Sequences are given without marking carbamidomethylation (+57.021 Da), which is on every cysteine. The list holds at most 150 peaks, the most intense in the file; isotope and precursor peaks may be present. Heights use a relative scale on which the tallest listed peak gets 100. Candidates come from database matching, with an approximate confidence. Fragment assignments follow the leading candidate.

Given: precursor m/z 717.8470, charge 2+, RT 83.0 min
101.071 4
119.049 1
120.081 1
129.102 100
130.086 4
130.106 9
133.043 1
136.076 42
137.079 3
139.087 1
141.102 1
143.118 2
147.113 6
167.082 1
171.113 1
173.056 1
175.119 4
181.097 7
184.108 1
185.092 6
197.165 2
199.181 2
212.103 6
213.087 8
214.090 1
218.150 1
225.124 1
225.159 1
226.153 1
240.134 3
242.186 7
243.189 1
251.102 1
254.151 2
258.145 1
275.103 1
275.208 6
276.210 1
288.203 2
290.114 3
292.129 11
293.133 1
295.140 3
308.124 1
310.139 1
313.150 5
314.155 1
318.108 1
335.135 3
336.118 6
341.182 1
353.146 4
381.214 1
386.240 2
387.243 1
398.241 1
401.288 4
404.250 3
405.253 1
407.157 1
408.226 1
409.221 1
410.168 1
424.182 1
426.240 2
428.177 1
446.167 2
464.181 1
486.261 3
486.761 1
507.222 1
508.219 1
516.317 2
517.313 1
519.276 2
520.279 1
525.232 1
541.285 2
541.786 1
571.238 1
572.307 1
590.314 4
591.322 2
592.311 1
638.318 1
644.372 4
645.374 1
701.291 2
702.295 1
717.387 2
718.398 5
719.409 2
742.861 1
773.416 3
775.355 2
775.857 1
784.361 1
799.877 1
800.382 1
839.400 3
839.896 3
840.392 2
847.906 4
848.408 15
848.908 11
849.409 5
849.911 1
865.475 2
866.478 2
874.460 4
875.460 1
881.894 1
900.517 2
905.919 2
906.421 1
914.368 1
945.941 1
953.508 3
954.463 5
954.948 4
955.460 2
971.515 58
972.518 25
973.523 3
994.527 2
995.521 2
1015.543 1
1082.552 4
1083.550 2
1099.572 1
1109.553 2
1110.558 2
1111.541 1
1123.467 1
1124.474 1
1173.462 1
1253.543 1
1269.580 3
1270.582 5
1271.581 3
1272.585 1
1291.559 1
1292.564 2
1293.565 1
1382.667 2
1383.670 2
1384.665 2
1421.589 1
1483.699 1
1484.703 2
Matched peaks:
mz,ion
101.071,immonium Q
136.076,immonium Y
137.079,immonium Y isotope
173.056,b2
175.119,y1
288.203,y2
308.124,a3
318.108,b3-18
336.118,b3
401.288,y3
407.157,int. DYQ
446.167,b4-18
464.181,b4
486.261,y8^2+
486.761,y8^2+ isotope
516.317,y4
541.285,y9-18^2+
541.786,y9-18^2+ isotope
571.238,int. PTEQD
644.372,y5
645.374,y5 isotope
773.416,y6
874.460,y7
875.460,y7 isotope
953.508,y8-18
971.515,y8
972.518,y8 isotope
973.523,y8 2nd isotope
1082.552,y9-17
1083.550,y9-17 isotope
1099.572,y9
Match: GDYQPTEQDILR, near certain
Precursor error: +0.5 ppm
Intensity explained: 33%
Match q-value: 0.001
Precursor neutral mass: 1433.679 Da
Cleavage: one end was not made by the enzyme
Order taken from the database: G1-D2

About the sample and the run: Source organism: Mus musculus. The sample: material: whole brain lysate immunoprecipitate; treatment: anti-Gαo IP, GTPγS; dose: 100 µM nucleotide; extract: gel plug in-gel tryptic digest. For digestion, trypsin was used. Run on Q Exactive Plus.